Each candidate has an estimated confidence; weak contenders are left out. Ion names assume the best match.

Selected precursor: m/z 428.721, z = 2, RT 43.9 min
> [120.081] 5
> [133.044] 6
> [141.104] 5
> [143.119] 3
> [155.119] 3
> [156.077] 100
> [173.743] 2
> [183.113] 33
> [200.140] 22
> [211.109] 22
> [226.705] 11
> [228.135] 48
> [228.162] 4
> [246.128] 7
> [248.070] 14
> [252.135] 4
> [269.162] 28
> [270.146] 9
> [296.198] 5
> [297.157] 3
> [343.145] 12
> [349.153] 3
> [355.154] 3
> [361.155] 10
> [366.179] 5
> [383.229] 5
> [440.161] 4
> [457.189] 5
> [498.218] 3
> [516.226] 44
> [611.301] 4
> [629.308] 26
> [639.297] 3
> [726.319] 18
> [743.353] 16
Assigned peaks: 156.077 (y1 +H); 269.162 (y2 +I); 516.226 (y4 +SC[Carbamidomethyl]); 629.308 (y5 +L); 743.353 (y6 +N); 228.135 (b2 +LN); 498.218 (y4-H2O); 611.301 (y5-H2O); 211.109 (b2-NH3); 200.140 (a2); 248.070 (internal-SC[Carbamidomethyl]); 343.145 (internal-LSC[Carbamidomethyl]-H2O); 361.155 (internal-LSC[Carbamidomethyl]); 133.044 (C(cam) immonium)
Call: LNLSC[Carbamidomethyl]IH [0.99]
PTMs: carbamidomethylation on C5
Molecular formula: C36H61N11O11S
Calculated mass: 855.4273 Da
Explained intensity: 72%
Bond coverage: 5 of 6
Protein match: Nucleolar protein 58 (NOP58, Q9Y2X3)
Location: 102-108
Observed mass: 855.427 Da
Stretches of unproven order: S4-C5

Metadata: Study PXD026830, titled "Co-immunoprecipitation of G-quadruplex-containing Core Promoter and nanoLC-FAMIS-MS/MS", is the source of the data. The sample was sourced from Homo sapiens. Conditions of this sample: strain: HEK293T; material: nuclear extract; extract: pull-down with biotinylated G4-containing core promoter DNA; treatment: vehicle (DMSO). The peptides result from digestion with trypsin. Which instrument and fragmentation? Orbitrap Exploris 480 and HCD.